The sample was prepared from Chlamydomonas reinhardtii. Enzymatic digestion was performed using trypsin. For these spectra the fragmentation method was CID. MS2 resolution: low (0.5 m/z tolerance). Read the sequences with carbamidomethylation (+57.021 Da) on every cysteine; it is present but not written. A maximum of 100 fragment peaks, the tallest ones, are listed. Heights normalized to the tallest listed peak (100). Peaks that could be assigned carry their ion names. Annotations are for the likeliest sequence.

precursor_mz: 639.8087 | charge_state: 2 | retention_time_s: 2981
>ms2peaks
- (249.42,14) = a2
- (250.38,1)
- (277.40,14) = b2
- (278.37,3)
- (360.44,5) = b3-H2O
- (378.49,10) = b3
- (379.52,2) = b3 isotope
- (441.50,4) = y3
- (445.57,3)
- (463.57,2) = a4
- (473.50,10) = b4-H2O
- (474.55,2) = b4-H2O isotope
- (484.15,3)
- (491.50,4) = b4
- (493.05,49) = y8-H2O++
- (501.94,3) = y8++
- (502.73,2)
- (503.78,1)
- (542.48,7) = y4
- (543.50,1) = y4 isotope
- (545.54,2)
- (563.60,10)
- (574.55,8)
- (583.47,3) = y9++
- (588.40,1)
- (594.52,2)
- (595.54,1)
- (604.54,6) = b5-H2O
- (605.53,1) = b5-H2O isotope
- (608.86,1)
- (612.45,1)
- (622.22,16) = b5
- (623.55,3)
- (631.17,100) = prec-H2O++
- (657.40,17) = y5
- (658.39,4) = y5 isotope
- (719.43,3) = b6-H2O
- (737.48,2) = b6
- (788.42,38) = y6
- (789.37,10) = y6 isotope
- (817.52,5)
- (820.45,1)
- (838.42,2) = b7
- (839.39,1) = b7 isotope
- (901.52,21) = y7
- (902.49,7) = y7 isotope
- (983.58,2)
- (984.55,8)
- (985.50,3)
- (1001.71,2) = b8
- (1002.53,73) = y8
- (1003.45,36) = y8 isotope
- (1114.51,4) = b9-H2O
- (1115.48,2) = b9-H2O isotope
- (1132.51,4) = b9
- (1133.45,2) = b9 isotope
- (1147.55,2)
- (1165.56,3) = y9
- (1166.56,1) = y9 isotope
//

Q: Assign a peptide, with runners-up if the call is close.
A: LYTLMDTYMK
How sure: near certain
Next best: nothing close

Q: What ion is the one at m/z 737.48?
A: The ion b6 gives the peak at m/z 737.48; it corresponds to the first 6 residues (LYTLMD), charge 1+.

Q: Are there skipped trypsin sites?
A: It has none.

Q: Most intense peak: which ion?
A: The peak at m/z 631.17 belongs to prec-H2O++, i.e. the whole peptide after loss of water.